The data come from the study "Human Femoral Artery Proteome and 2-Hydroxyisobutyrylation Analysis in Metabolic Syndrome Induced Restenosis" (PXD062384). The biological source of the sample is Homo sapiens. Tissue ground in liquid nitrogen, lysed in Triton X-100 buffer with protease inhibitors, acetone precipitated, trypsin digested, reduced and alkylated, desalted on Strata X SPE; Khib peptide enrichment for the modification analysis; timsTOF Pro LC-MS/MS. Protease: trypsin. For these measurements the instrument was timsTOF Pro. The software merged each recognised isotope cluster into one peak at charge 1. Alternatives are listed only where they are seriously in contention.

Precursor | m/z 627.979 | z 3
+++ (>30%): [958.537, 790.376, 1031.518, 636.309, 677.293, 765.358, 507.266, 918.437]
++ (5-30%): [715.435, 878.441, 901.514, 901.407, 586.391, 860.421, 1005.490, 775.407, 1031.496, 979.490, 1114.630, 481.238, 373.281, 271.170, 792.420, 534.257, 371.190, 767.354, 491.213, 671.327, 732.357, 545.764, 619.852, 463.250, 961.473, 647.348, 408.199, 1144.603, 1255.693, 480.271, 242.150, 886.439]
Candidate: HAQAVEELT(-18.01)EQLEQFK (outside chance, 25%); alternatively HAQAVEELTE(-18.01)QLEQFK (outside chance, 10%)
The peaks do not settle the modification site.
Identified fragments for the leading candidate:
b6: 636.309
b7: 765.358
b5: 507.266
b8: 878.441
b8-H2O: 860.421
y6-NH3: 775.407
b9 2+: 481.238
y6: 792.420
y4-NH3: 534.257
internal EQL: 371.190
b10 2+: 545.764
b9: 961.473
y5-NH3: 647.348
b4: 408.199